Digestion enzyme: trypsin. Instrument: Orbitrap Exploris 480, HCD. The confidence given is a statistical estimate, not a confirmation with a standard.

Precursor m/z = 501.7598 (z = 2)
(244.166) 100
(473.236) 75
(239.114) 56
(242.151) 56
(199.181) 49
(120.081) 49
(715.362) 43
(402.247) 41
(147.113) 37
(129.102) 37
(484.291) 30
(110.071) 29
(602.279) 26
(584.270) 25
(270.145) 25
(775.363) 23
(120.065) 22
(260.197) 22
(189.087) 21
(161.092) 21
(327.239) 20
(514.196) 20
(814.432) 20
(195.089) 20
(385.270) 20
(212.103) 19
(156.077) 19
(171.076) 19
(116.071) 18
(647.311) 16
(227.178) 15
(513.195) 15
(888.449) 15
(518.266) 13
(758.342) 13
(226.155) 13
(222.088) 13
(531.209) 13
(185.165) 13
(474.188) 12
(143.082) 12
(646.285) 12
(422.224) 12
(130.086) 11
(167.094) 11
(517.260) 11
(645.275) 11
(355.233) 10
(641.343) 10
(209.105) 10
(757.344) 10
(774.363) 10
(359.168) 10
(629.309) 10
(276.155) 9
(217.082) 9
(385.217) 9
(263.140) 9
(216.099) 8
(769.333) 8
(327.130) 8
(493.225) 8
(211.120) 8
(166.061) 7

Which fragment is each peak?
473.236 (y4), 715.362 (y6), 147.113 (y1), 129.102 (y1-H2O), 602.279 (y5), 584.270 (y5-H2O), 270.145 (b3-H2O), 189.087 (b2), 161.092 (a2), 814.432 (y7), 171.076 (b2-H2O), 130.086 (y1-NH3), 327.130 (PND internal)

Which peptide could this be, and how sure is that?
STVIEPNDK
Certainty: confident

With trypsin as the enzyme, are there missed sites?
None present.

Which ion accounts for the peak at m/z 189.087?
m/z 189.087 = b2; the first 2 residues (ST), charge 1+.

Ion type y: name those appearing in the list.
y1, y4, y5, y6 and y7.